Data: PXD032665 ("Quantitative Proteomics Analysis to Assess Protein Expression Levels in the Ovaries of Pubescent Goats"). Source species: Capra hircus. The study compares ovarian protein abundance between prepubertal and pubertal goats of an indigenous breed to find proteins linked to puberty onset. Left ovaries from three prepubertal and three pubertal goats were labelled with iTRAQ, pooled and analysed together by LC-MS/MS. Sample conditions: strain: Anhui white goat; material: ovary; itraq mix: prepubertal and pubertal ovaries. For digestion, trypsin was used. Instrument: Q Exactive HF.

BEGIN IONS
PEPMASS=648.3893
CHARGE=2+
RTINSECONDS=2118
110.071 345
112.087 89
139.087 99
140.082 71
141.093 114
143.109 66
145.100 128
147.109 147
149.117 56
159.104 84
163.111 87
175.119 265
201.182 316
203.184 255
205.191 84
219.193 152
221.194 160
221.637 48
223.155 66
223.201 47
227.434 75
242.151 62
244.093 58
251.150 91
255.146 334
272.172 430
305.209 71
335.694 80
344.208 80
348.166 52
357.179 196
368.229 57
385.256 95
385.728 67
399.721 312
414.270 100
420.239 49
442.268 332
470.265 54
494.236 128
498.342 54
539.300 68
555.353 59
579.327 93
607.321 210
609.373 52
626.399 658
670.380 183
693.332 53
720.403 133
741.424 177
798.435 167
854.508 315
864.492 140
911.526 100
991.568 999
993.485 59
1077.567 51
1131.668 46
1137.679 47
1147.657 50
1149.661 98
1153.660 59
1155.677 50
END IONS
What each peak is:
mz,ion
175.12,y1 +R
272.17,y2 +P
385.26,y3 +I
498.34,y4 +I
626.40,y5 +Q
741.42,y6 +D
854.51,y7 +L
442.27,b1 +(itraq8)-H
555.35,b2 +L
670.38,b3 +D
798.44,b4 +Q
399.72,b4 2+
911.53,b5 +I
255.15,y2-NH3
368.23,y3-NH3
609.37,y5-NH3
414.27,a1
242.15,int(QI)
244.09,int(DQ)
357.18,int(LDQ)
110.07,imm(H)
112.09,imm(R-NH3)
Interpretation: (itraq8)-HLDQIIPR
Confidence in the match: 99%
Chemical formula: C51[13C]7H98N17[15N]O15
Theoretical neutral mass: 1294.7664 Da
Explained intensity: 48%
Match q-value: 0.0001